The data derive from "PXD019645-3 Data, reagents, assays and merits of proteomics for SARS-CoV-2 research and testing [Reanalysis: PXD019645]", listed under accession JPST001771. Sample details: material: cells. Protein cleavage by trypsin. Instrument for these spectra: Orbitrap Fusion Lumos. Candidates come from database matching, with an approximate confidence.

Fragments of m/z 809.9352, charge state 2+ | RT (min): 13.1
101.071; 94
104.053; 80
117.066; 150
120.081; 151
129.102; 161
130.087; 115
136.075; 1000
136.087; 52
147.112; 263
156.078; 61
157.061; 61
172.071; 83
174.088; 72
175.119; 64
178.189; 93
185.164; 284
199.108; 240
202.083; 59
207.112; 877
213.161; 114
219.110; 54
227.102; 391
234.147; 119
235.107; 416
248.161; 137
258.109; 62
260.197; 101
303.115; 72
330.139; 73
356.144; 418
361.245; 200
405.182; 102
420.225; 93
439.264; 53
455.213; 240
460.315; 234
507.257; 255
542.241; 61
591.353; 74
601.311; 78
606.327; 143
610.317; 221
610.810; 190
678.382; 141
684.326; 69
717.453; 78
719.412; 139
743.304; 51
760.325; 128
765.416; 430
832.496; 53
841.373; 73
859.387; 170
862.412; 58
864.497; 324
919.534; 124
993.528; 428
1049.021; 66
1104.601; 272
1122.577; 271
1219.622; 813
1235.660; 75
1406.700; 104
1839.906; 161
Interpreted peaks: 147.112 [y_1] | 234.147 [y_2] | 420.225 [y_3] | 507.257 [y_4] | 606.327 [y_5] | 719.412 [y_6] | 832.496 [y_7] | 919.534 [y_8] | 1104.601 [y_10] | 1235.660 [y_11] | 1406.700 [y_13] | 213.161 [b_2] | 129.102 [y_1-H2O] | 130.087 [y_1-NH3] | 185.164 [a_2] | 101.071 [imm(Q)] | 104.053 [imm(M)]
Likeliest peptide: LVNGMGQSLIVSWSK
Confidence in the match: 99%
Could also be: n/a
Modifications: none | Chemical formula: C72H119N19O21S | Calculated mass: 1617.8549 Da | Error: +0.6 ppm | Explained intensity: 21% | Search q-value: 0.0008 | Precursor neutral mass: 1617.856 Da